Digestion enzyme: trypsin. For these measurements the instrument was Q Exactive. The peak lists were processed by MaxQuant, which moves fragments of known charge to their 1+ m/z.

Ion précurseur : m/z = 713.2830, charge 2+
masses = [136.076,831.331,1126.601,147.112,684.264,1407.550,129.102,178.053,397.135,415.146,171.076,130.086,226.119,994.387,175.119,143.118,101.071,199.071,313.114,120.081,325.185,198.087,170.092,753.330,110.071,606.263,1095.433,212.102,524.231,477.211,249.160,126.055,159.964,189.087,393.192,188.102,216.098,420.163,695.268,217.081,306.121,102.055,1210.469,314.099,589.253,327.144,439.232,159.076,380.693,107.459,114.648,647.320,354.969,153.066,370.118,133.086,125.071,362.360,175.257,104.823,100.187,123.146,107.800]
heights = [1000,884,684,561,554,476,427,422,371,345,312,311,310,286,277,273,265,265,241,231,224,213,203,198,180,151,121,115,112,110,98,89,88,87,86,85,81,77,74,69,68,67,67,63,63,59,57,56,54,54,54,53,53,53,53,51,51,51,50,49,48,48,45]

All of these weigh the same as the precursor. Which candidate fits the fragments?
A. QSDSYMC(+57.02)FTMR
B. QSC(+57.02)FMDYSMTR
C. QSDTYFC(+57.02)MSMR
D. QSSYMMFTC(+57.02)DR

Answer: C

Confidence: 99%
Annotated peaks: 101.07 = a(1) | 120.08 = immonium F | 136.08 = immonium Y | 175.12 = y(1) | 188.10 = a(2) | 189.09 = internal DT-CO | 198.09 = b(2)-H2O | 199.07 = b(2)-NH3 | 216.10 = b(2) | 217.08 = internal DT | 313.11 = b(3)-H2O | 314.10 = b(3)-NH3 | 393.19 = y(3) | 415.15 = b(4)-NH3 | 524.23 = y(4) | 684.26 = y(5) | 831.33 = y(6) | 994.39 = y(7) | 1095.43 = y(8) | 1210.47 = y(9)